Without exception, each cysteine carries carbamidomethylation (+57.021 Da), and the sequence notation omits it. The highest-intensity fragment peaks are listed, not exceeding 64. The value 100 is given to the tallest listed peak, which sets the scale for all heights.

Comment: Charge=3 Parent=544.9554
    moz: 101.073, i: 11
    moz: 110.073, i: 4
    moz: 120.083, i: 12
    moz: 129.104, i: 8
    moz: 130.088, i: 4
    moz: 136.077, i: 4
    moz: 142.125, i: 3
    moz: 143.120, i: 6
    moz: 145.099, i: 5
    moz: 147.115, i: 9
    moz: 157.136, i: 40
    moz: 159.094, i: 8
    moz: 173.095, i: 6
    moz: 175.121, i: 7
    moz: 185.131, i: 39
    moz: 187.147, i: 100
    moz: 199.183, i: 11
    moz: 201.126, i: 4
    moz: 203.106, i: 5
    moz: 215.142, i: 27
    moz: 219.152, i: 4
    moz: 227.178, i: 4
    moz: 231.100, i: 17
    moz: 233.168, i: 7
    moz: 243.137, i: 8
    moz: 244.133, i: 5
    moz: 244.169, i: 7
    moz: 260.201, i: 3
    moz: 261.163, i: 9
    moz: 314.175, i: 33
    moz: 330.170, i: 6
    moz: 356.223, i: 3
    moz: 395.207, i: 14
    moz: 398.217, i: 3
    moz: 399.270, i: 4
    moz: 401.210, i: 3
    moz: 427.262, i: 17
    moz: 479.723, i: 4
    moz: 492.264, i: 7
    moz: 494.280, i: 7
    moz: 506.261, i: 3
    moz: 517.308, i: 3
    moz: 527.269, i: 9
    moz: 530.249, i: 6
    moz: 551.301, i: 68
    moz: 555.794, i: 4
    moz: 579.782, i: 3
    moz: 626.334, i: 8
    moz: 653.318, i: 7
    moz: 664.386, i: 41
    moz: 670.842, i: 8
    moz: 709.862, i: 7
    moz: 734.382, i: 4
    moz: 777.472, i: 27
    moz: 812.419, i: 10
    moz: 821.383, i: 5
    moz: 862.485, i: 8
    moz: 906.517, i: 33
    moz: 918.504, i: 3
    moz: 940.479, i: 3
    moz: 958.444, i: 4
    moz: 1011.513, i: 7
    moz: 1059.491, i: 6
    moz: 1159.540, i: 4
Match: TIIFVTHDMDEALK
Reliability: almost certain
Calculated monoisotopic mass: 1631.8229 Da; Explained intensity: 28%; Bond coverage: 8 of 13; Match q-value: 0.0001; Observed mass: 1631.844 Da
Fragment matches: 110.073 immonium H | 120.083 immonium F | 129.104 y1-H2O | 130.088 y1-NH3 | 147.115 y1 | 187.147 a2 | 215.142 b2 | 260.201 y2 | 479.723 y8^2 | 530.249 y9^2 | 579.782 y10^2 | 653.318 y11^2 | 709.862 y12^2 | 821.383 y7 | 958.444 y8 | 1059.491 y9
Looks chimeric with: ALELIGVGYR/2 at m/z 545.82, with 175.121 y1 | 185.131 b2 | 314.175 b3 | 395.207 y3 | 427.262 b4 | 494.280 y4 | 551.301 y5 | 664.386 y6 | 777.472 y7 | 906.517 y8

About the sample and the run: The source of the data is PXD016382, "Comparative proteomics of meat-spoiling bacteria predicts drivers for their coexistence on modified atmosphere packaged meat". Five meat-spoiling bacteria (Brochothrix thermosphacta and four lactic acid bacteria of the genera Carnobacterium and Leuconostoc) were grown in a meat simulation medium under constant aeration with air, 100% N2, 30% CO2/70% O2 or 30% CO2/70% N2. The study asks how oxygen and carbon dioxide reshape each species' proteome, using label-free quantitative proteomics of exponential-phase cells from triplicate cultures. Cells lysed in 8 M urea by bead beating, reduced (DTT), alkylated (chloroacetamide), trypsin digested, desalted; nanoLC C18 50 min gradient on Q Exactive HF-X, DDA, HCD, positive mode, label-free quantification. Conditions of this sample: material: bacterial cells; medium: meat simulation medium; time: exponential growth phase. Proteolytic enzyme: trypsin. Instrument: Q Exactive HF-X, HCD.